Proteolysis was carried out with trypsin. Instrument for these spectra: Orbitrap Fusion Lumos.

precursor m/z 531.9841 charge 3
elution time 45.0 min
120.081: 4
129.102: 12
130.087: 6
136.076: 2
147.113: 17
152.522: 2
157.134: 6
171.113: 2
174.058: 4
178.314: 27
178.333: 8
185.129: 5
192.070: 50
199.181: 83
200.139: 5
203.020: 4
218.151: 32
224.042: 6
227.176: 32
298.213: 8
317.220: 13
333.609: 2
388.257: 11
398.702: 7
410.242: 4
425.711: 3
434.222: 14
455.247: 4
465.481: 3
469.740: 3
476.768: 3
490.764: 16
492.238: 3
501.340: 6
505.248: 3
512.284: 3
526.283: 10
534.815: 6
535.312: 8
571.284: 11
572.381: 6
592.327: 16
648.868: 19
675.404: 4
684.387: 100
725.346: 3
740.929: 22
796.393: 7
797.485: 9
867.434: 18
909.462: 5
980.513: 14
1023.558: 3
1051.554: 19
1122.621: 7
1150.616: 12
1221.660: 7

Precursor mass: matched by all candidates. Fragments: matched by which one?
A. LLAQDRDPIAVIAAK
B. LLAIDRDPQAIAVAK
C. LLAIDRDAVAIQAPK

Best fit: B
The b and y ions that match come to 11 for A, 14 for B and 9 for C.

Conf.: very high
Interpreted peaks:
y_1 147.113
y_2 218.151
y_3 317.220
y_4 388.257
y_5 501.340
y_6 572.381
y_8 797.485
y_10^2+ 534.815
y_11^2+ 592.327
y_12^2+ 648.868
y_13^2+ 684.387
y_14^2+ 740.929
b_2 227.176
b_3 298.213
y_1-H2O 129.102
y_1-NH3 130.087
y_2-H2O 200.139
a_2 199.181
LA-CO internal 157.134
AV internal 171.113
LA internal 185.129
PQAI internal 410.242